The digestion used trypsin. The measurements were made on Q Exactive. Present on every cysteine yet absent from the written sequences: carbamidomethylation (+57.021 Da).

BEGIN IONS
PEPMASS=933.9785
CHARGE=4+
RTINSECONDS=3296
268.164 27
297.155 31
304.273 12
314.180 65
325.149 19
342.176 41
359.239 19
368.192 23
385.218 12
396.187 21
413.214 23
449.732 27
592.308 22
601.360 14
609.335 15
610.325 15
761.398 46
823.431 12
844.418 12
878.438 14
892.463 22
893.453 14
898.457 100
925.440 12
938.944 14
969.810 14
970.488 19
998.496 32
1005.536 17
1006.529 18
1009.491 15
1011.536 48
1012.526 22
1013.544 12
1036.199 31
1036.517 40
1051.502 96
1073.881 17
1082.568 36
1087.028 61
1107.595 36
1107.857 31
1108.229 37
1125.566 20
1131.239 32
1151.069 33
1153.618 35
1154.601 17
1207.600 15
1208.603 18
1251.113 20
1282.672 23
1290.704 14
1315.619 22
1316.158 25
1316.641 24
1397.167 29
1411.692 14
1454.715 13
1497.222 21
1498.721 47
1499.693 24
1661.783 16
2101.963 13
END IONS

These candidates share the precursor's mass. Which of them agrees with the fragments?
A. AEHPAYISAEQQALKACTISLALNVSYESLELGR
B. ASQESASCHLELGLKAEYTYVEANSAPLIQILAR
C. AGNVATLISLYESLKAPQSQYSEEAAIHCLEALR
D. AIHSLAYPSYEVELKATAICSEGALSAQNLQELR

Selected: C, AGNVATLISLYESLKAPQSQYSEEAAIHCLEALR. The b and y ion matches total 0 for A, 2 for B, 28 for C and 1 for D.

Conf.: almost certain
Explained peaks: 898.457 y7, 1051.502 y18++, 314.180 a4, 1087.028 y19++, 1011.536 y8, 1498.721 y13, 761.398 y6, 342.176 b4, 1082.568 y9, 1153.618 y10, 1151.069 y20++, 1131.239 y30+++, 998.496 y26+++, 1036.199 y27+++, 297.155 internal-APQ, 1397.167 y24++, 449.732 y7++, 1282.672 y11, 413.214 b5, 396.187 b5-NH3, 1497.222 y26++, 1251.113 y22++, 1125.566 b31+++, 359.239 y3, 325.149 b4-NH3, 1073.881 y28+++, 1661.783 y14, 609.335 b7-H2O, 610.325 b7-NH3, 1207.600 y21++, 1411.692 y12, 938.944 y16++, 601.360 y5, 2101.963 y18, 385.218 a5